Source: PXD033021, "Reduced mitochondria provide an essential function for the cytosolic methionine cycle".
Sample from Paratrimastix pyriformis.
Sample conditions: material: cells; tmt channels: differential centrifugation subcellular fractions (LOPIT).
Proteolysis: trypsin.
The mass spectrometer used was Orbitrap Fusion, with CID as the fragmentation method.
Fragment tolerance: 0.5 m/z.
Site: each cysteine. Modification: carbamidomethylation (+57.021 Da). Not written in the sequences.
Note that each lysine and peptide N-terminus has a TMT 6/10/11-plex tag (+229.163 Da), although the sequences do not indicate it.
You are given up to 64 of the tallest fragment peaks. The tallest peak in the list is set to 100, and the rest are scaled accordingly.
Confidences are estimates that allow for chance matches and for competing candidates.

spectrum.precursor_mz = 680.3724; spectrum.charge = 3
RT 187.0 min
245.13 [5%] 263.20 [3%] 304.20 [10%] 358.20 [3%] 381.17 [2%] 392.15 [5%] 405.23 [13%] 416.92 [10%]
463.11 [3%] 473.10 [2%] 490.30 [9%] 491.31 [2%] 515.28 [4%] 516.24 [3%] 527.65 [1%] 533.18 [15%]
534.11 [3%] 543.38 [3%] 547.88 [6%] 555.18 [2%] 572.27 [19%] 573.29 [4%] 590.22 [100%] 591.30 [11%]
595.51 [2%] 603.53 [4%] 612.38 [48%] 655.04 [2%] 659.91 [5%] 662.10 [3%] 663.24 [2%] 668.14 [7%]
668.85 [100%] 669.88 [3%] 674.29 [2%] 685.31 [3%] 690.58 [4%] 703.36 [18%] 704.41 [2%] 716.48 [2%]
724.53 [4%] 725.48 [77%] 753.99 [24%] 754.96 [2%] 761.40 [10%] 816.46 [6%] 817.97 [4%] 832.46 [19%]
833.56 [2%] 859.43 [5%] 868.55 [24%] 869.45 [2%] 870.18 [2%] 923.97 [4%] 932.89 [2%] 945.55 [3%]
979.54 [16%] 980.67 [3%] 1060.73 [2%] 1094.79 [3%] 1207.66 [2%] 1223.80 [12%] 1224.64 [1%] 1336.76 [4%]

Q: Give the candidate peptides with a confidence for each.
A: LSIFAAFDELLGQTER
Conf.: 0.99

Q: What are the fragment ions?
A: 304.20: y2; 405.23: y3; 416.92: b6++; 490.30: b7++; 533.18: y4; 534.11: y4 isotope; 543.38: b3; 547.88: b8++; 572.27: y5-H2O; 590.22: y5; 591.30: y5 isotope; 612.38: b9++; 659.91: b10-H2O++; 668.85: b10++; 685.31: y6-H2O; 703.36: y6; 704.41: y6 isotope; 716.48: b11-H2O++; 725.48: b11++; 753.99: b12++; 761.40: b5; 816.46: y7; 817.97: b13++; 832.46: b6; 833.56: b6 isotope; 859.43: b14-H2O++; 868.55: b14++; 923.97: b15-H2O++; 945.55: y8; 979.54: b7; 980.67: b7 isotope; 1207.66: y10; 1223.80: b9; 1224.64: b9 isotope; 1336.76: b10

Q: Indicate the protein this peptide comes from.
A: Cullin-associated NEDD8-dissociated protein 1 (PAPYR_1660, A0ABQ8UUC3), residues 390 to 405.

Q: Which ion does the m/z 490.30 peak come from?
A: The signal at m/z 490.30 is annotated b7++: the first 7 residues (LSIFAAF), charge 2+.

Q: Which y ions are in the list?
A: y2, y3, y4, y5, y6, y7, y8 and y10.